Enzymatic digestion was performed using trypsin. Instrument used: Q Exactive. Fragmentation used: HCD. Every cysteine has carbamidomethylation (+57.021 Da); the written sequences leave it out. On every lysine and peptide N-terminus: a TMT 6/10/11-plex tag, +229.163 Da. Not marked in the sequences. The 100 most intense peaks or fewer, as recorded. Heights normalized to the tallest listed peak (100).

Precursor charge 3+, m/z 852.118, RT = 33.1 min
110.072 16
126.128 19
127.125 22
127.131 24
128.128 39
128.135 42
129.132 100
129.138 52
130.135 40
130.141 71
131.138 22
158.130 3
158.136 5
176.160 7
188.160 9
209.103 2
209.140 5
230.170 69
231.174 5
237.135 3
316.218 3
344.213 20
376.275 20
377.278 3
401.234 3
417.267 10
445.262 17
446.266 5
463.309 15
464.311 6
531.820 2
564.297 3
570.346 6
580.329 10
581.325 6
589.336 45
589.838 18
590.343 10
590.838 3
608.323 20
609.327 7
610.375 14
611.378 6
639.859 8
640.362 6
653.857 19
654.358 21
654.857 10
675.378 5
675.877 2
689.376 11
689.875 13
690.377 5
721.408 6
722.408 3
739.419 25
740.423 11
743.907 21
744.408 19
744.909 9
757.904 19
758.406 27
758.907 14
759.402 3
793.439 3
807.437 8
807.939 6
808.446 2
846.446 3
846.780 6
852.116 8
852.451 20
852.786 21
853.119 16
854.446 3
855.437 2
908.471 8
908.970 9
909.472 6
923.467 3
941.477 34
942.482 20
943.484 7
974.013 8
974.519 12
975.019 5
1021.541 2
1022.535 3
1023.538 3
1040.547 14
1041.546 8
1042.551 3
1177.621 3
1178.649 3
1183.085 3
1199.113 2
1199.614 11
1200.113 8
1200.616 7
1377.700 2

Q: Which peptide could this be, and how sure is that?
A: NTYPKDEAHVSDEFSK
ID confidence: 0.99

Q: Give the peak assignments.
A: Imm-H (110.072), tag reporter (126.128), tag reporter (127.125), tag reporter (127.131), tag reporter (128.128), tag reporter (128.135), tag reporter (129.132), tag reporter (129.138), tag reporter (130.135), tag reporter (130.141), tag reporter (131.138), AH internal (209.103), HV-CO internal (209.140), intact tag (230.170), intact tag+i (231.174), HV internal (237.135), a1 (316.218), b1 (344.213), y1 (376.275), y1+i (377.278), a2 (417.267), b2 (445.262), b2+i (446.266), y2 (463.309), y2+i (464.311), b5²⁺ (531.820), PKD internal (570.346), a3 (580.329), b6²⁺ (589.336), b6²⁺+i (589.838), b6²⁺+2i (590.343), b3 (608.323), b3+i (609.327), y3 (610.375), y3+i (611.378), b7²⁺ (653.857), b7²⁺+i (654.358), b7²⁺+2i (654.857), b8²⁺ (689.376), b8²⁺+i (689.875), b8²⁺+2i (690.377), y4-H2O (721.408), y4-H2O+i (722.408), y4 (739.419), y4+i (740.423), b9²⁺ (757.904), b9²⁺+i (758.406), b9²⁺+2i (758.907), b9²⁺+3i (759.402), b10²⁺ (807.437), b10²⁺+i (807.939), b10²⁺+2i (808.446), precursor-NH3³⁺ (846.446), precursor-NH3³⁺+i (846.780), precursor³⁺ (852.116), precursor³⁺+i (852.451), precursor³⁺+2i (852.786), precursor³⁺+3i (853.119), y5 (854.446), b12²⁺ (908.471), b12²⁺+i (908.970), b12²⁺+2i (909.472), y6-H2O (923.467), y6 (941.477), y6+i (942.482), y6+2i (943.484), y13²⁺ (974.013), y13²⁺+i (974.519), y13²⁺+2i (975.019), y7-H2O (1022.535), y7-H2O+i (1023.538), y7 (1040.547), y7+i (1041.546), y7+2i (1042.551), y10 (1377.700)

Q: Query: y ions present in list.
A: y1, y2, y3, y4, y5, y6, y7, y10 and y13.